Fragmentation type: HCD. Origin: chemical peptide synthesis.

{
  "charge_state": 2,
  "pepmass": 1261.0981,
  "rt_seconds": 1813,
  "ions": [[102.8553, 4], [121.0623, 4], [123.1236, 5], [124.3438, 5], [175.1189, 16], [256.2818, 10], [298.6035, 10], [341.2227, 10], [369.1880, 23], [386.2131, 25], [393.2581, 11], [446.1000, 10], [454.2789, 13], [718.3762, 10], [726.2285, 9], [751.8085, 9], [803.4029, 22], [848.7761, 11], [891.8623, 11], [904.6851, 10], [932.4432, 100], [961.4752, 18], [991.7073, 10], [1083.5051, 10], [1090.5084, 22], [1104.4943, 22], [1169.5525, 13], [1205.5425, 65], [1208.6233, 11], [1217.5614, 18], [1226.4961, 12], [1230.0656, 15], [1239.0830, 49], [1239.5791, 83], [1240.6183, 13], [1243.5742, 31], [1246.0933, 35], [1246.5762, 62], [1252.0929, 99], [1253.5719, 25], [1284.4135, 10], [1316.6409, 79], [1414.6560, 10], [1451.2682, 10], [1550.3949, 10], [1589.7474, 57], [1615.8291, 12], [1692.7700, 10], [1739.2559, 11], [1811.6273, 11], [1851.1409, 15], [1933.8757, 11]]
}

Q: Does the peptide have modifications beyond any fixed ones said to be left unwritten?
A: No, none.

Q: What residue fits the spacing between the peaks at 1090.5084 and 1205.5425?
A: Subtraction gives 115.0341, which matches the residue mass of aspartate (D) (115.0269).

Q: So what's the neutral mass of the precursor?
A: The value is 2520.182 Da, the product of (m/z − 1.00728) and 2.

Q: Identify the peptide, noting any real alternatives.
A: SPIRTYGGEEDVLGDESQTTPNR
P(correct): 99%

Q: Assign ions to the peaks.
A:
175.1189: y1
369.1880: y3-17
386.2131: y3
454.2789: b4
718.3762: b6
803.4029: y7
932.4432: y8
961.4752: b9
1090.5084: b10
1104.4943: y10
1205.5425: b11
1217.5614: y11
1252.0929: prec-18(2+)
1316.6409: y12
1414.6560: y13-17
1589.7474: b15
1933.8757: b18

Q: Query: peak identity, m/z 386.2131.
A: The ion at m/z 386.2131 is y3, corresponding to the last 3 residues (PNR), charge 1+.